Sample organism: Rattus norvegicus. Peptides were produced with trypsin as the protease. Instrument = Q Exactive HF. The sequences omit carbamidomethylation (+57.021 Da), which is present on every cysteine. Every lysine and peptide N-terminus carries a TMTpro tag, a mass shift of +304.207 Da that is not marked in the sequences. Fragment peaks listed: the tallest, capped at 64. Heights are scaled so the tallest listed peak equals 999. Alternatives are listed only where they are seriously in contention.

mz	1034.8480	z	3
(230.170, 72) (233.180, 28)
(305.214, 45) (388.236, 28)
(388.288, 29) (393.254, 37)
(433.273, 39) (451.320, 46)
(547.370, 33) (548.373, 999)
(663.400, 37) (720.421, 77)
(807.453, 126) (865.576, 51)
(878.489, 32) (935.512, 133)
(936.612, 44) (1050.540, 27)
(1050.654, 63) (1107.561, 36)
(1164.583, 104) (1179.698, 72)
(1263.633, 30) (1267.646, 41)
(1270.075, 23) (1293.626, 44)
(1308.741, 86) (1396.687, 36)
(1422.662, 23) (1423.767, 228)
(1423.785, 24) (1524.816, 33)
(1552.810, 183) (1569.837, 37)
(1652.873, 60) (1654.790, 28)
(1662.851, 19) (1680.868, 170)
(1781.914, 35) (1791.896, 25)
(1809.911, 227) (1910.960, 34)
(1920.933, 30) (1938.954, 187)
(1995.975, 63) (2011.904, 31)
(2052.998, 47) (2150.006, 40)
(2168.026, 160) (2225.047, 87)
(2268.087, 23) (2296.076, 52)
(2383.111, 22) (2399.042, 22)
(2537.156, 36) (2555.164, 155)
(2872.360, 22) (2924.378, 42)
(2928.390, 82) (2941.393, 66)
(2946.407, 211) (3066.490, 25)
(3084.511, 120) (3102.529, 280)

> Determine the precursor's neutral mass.
3101.522 Da [(m/z − 1.00728) × 3].

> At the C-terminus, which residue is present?
Lysine, written K.

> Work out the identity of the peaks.
| m/z | ion |
|---|---|
| 548.373 | y2 |
| 3102.529 | parent |
| 1423.767 | b7 |
| 1809.911 | b10 |
| 1938.954 | b11 |
| 1552.810 | b8 |
| 1680.868 | b9 |
| 2168.026 | b14 |
| 2555.164 | b19 |
| 935.512 | y7 |
| 807.453 | y5 |
| 1164.583 | y10 |
| 2225.047 | b15 |
| 1308.741 | b6 |
| 720.421 | y4 |
| 1179.698 | b5 |
| 1995.975 | b12 |
| 1050.654 | b4 |
| 1652.873 | a9 |
| 2296.076 | b16 |
| 865.576 | b2 |
| 2052.998 | b13 |
| 451.320 | y1 |
| 305.214 | intact tag |
| 1293.626 | y11 |
| 936.612 | b3 |
| 2150.006 | b14-H2O |
| 433.273 | b1 |
| 663.400 | y3 |
| 2537.156 | b19-H2O |
| 1107.561 | y9 |
| 1781.914 | a10 |
| 1910.960 | a11 |
| 1524.816 | a8 |
| 878.489 | y6 |
| 1920.933 | b11-H2O |
| 1050.540 | y8 |
| 1791.896 | b10-H2O |
| 2268.087 | a16 |
| 1422.662 | y12 |
| 2383.111 | b17 |
| 1662.851 | b9-H2O |

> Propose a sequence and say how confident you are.
QKANEEDEQEEGGDGASGDPK
Estimated probability: 0.99

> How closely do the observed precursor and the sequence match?
Theoretical m/z = 1034.8475, thus error = +0.5 ppm.

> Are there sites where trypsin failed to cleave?
Missed after K2; count 1.

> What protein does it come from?
28 kDa heat- and acid-stable phosphoprotein (Pdap1, Q62785), residues 32 to 52.

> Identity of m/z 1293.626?
That's y11 at m/z 1293.626, in other words the last 11 residues (EGGDGASGDPK), charge 1+.